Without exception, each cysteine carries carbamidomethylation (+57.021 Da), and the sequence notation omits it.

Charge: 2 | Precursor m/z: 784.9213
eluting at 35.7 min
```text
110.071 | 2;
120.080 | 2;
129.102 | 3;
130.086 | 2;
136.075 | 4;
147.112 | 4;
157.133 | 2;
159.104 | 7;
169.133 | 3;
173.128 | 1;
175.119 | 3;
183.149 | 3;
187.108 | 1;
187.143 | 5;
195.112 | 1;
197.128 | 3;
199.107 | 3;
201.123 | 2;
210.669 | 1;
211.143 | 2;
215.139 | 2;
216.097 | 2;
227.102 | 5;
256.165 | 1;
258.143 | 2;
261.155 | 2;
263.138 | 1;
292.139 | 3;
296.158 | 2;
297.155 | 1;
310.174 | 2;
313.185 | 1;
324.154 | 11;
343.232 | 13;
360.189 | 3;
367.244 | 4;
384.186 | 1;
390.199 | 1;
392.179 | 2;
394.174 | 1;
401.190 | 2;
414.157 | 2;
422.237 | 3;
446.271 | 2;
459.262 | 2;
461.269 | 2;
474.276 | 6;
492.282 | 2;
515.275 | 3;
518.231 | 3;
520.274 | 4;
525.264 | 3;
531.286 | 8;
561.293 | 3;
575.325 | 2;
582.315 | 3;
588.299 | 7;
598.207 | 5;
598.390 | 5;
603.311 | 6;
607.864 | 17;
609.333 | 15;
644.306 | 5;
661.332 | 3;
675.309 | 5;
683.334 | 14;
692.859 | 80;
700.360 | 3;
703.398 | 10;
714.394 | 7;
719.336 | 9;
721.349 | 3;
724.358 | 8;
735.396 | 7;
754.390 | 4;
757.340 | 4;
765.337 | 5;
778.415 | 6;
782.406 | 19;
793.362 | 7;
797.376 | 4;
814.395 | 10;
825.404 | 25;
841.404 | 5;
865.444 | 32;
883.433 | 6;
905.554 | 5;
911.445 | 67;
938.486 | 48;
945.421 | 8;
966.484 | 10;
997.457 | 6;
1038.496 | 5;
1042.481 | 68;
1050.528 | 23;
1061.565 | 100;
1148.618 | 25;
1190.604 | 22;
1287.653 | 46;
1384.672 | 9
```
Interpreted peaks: 147.11 (y1), 343.23 (y3), 474.28 (y4), 603.31 (y5), 865.44 (y7), 1061.57 (y9), 531.29 (y9^2+), 1190.60 (y10), 1287.65 (y11), 692.86 (y12^2+), 129.10 (y1-H2O), 130.09 (y1-NH3), 157.13 (a2), 324.15 (internal PPE), 360.19 (internal PVY), 392.18 (internal YVE), 520.27 (internal PPEPV), 588.30 (internal PVYVE), 683.33 (internal PPEPVY), 719.34 (internal PVYVEM), 136.08 (Imm-Y)
Match: AIPPEPVYVEMPVK
Assignment confidence: firm, 99%
Modified residues: none; Chemical formula: C74H117N15O20S; Monoisotopic mass: 1567.8320 Da; Matched intensity: 40%; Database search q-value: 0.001; Measured neutral mass: 1567.828 Da; Order not fixed by the main ion series: A1-I2, P6-V7, Y8-V9, P12-V13

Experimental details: The material is from Polytomella sp. SAG 198.80. Sample details: strain: SAG 198.80; material: cells; medium: HBP medium with butyrate (1 gC/L); time: exponential growth phase. The proteins had been digested by trypsin. The measurements were made on Q Exactive HF.